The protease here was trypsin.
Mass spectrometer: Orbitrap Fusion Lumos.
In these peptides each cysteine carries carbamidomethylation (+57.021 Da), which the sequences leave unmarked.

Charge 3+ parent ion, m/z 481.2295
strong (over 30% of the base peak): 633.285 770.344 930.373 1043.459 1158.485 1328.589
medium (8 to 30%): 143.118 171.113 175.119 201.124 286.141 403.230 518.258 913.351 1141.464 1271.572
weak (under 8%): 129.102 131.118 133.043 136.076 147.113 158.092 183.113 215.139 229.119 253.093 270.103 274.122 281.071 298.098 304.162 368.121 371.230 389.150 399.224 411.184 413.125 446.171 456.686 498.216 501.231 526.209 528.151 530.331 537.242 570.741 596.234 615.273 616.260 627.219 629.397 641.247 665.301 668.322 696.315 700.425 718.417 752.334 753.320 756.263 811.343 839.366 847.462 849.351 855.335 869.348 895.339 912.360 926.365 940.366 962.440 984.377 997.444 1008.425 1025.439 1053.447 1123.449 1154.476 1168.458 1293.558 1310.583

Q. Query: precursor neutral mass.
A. 1440.667 Da; that is (m/z − 1.00728) times 3.

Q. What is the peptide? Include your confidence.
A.
1. LGIDLCHDDVER (99%)

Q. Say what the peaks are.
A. y1 = 175.119, y2 = 304.162, y3 = 403.230, y4 = 518.258, y5 = 633.285, y6 = 770.344, y7 = 930.373, y8 = 1043.459, y9 = 1158.485, y10 = 1271.572, y11 = 1328.589, b2 = 171.113, b4 = 399.224, y1-NH3 = 158.092, y4-NH3 = 501.231, y5-H2O = 615.273, y5-NH3 = 616.260, y6-H2O = 752.334, y6-NH3 = 753.320, y7-H2O = 912.360, y7-NH3 = 913.351, y7-H2O^2+ = 456.686, y8-H2O = 1025.439, y9-NH3 = 1141.464, y9-H2O^2+ = 570.741, y11-H2O = 1310.583, a2 = 143.118, a4 = 371.230, internal ID-CO = 201.124, internal ID = 229.119, internal HD = 253.093, internal CH-CO = 270.103, internal LC = 274.122, internal GID = 286.141, internal CH = 298.098, internal HDD = 368.121, internal DLC = 389.150, internal LCH = 411.184, internal CHD = 413.125, internal DLCH = 526.209, internal CHDD = 528.151, C(cam) immonium = 133.043

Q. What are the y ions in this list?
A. y1, y2, y3, y4, y5, y6, y7, y8, y9, y10 and y11.

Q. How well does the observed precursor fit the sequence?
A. From the calculated m/z, 481.2295, an error of 0.0 ppm follows.

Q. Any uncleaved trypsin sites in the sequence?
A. There are none.

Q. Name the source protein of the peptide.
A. Tektin (g.24846, A0A1B6GLH9, Cuerna arida), residues 132 to 143.